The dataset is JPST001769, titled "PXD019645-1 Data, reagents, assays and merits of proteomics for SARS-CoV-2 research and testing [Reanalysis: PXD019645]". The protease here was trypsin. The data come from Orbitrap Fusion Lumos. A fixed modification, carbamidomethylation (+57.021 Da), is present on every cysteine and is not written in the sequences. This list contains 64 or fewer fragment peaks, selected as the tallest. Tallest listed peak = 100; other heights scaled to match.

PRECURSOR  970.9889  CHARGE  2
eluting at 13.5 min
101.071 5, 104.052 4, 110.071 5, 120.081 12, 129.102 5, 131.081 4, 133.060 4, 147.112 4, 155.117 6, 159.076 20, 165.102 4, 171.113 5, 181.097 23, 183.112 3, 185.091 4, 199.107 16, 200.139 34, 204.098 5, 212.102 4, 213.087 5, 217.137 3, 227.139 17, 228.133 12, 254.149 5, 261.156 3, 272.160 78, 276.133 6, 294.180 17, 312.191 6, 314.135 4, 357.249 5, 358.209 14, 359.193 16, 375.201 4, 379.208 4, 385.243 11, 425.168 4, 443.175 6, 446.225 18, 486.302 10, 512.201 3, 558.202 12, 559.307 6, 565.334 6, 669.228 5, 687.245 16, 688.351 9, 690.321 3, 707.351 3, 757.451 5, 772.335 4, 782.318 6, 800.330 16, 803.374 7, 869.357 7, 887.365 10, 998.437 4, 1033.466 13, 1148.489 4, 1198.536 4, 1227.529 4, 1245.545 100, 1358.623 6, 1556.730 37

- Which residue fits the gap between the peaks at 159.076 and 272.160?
  For a gap of 113.084, the match is leucine or isoleucine (L/I), with residue mass 113.084.

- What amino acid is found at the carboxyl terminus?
  Lysine (K)

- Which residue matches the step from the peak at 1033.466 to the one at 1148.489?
  Spacing 115.023 -> aspartate (D), residue mass 115.027.

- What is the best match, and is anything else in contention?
  SALLPTIPDTEDEISPDK
Reliability: 0.99

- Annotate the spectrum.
  147.112 y1 | 359.193 y3 | 446.225 y4 | 559.307 y5 | 688.351 y6 | 803.374 y7 | 1033.466 y9 | 1148.489 y10 | 1245.545 y11 | 1358.623 y12 | 1556.730 y14 | 159.076 b2 | 272.160 b3 | 385.243 b4 | 129.102 y1-H2O | 1227.529 y11-H2O | 254.149 b3-H2O | 565.334 b6-H2O | 131.081 a2 | 357.249 a4 | 171.113 int. PT-CO | 181.097 int. PT-H2O | 185.091 int. SP | 199.107 int. PT | 213.087 int. PD | 294.180 int. LPT-H2O | 312.191 int. LPT | 314.135 int. PDT | 443.175 int. PDTE | 558.202 int. PDTED | 687.245 int. PDTEDE

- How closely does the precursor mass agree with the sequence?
  The m/z should be 970.9886 in theory, so the error is +0.3 ppm.

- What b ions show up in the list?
  b2, b3 and b4.

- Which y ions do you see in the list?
  y1, y3, y4, y5, y6, y7, y9, y10, y11, y12 and y14.